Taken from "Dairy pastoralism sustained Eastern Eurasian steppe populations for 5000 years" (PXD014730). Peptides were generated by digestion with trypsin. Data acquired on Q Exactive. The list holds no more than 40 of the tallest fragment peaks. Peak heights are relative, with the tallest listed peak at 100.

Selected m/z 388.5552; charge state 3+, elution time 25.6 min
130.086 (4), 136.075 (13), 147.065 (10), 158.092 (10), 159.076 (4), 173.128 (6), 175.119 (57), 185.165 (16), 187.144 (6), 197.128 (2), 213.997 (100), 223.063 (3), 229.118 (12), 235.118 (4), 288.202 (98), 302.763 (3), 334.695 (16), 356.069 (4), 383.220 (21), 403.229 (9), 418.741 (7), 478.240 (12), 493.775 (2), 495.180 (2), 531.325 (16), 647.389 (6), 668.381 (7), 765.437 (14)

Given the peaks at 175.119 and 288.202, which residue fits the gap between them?
Observed 113.083, residue mass 113.084, matched to leucine or isoleucine (L/I).

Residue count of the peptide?
The peptide has 10 residues.

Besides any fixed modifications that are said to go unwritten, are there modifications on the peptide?
No modification to report.

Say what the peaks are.
- y1, 175.119
- y2, 288.202
- y3, 403.229
- y4, 531.325
- y5, 668.381
- y5++, 334.695
- y6, 765.437
- y6++, 383.220
- y7++, 418.741
- y1-NH3, 158.092
- a2, 185.165
- internal-LD, 229.118
- internal-PH, 235.118
- internal-PHKD, 478.240

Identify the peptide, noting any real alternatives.
VLDAPHKDLR (almost certain)

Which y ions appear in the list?
y1, y2, y3, y4, y5, y6 and y7.

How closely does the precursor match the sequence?
Since the calculated m/z is 388.5559, the error works out to -1.8 ppm.